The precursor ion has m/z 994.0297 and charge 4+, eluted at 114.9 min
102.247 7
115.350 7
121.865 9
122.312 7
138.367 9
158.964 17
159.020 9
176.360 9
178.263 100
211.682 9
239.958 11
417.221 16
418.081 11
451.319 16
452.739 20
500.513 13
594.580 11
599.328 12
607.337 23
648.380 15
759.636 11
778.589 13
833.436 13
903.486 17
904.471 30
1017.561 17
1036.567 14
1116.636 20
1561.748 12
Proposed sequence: (+304.21)-SSQPEALVSLTNNAVAFAPLQTLTDEEIM(+15.99)MK(+304.21) [0.30] / (+304.21)-SSQPEALVSLTNNAVAFAPLQTLTDEEIMM(+15.99)K(+304.21) [0.25]
Positional isomers that this scan does not fully resolve.
Peaks accounted for, assuming the first: 451.319 is y1, 607.337 is b3, 833.436 is b5, 904.471 is b6, 1017.561 is b7, 1036.567 is y6-CH4SO, 1116.636 is b8

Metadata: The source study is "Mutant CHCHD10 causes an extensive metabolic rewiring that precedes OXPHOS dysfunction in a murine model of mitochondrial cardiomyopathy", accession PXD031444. The biological source of the sample is Mus musculus. The protease here was trypsin. Fragmentation: HCD; instrument: Orbitrap Fusion Lumos.